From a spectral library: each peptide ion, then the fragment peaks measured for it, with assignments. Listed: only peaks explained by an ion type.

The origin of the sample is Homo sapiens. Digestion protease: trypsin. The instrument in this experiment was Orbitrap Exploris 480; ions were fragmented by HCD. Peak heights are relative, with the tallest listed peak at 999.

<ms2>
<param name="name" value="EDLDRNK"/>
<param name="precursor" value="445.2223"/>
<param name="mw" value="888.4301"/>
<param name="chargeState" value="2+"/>
<mass_to_charge>129.102 130.086 147.113 217.082 227.067 245.077 323.188 380.701 417.257 436.217 515.257 532.284 645.368 725.322 743.331 760.395</mass_to_charge>
<h>133 76 78 81 141 118 270 128 174 999 158 228 203 72 122 109</h>
<ann>"y1-H2O" "y1-NH3" "y1" "a2" "b2-H2O" "b2" "y5^2+" "y6^2+" "y3" "parent-H2O^2+" "y4-NH3" "y4" "y5" "b6-H2O" "b6" "y6"</ann>
</ms2>
P(correct): 99%

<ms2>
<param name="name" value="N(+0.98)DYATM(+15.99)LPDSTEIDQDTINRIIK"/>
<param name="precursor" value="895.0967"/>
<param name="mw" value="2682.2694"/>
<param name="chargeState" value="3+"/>
<mass_to_charge>129.102 136.076 147.113 187.144 231.061 249.090 366.130 394.125 437.166 465.162 548.199 695.234 713.247 808.320 823.442 826.328 857.556 873.763 889.090 920.971 929.481 986.022 1059.540 1100.647 1110.065 1137.077 1145.583</mass_to_charge>
<h>72 388 69 50 80 50 66 76 50 64 47 76 87 51 114 75 57 55 53 67 999 367 268 48 346 51 193</h>
<ann>"y1-H2O" "imm. Y" "y1" "y3^2+" "b2" "int(TM(+15.99))" "a3" "b3" "a4" "b4" "b5-H2O" "b6-H2O" "b6" "b7-H2O" "y14^2+" "b7" "y7" "parent-CH4SO^3+" "parent-H2O^3+" "y16-NH3^2+" "y16^2+" "y17^2+" "y18^2+" "y9" "y19^2+" "y20-NH3^2+" "y20^2+"</ann>
</ms2>
P(correct): 98%

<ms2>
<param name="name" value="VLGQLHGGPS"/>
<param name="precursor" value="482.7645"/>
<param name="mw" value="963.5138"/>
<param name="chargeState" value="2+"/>
<mass_to_charge>185.165 195.088 203.102 213.160 223.155 251.150 270.181 299.171 317.145 376.687 433.229 436.230 454.204 567.288 695.346 734.357 735.339 752.368 762.425 865.452</mass_to_charge>
<h>889 17 78 231 22 25 18 21 21 22 65 129 177 90 25 25 20 999 32 236</h>
<ann>"a2" "int(HG)" "y2" "b2" "int(LH-CO)" "int(LH)" "b3" "int(LGQ)" "y4" "y8^2+" "y9^2+" "int(GQLH)" "y5" "y6" "y7" "y8-H2O" "y8-NH3" "y8" "b8" "y9"</ann>
</ms2>
P(correct): 99%

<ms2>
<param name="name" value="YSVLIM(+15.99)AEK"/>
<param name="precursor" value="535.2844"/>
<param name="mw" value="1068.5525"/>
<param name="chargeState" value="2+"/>
<mass_to_charge>129.102 136.076 147.113 223.108 233.092 251.103 332.161 350.171 494.228 607.312 656.397 720.396 755.464 819.463 842.500 906.497</mass_to_charge>
<h>72 999 72 413 138 340 159 59 110 319 174 523 175 319 135 329</h>
<ann>"y1-H2O" "imm. Y" "y1" "a2" "b2-H2O" "b2" "b3-H2O" "b3" "y4" "y5" "y6-CH4SO" "y6" "y7-CH4SO" "y7" "y8-CH4SO" "y8"</ann>
</ms2>
P(correct): 99%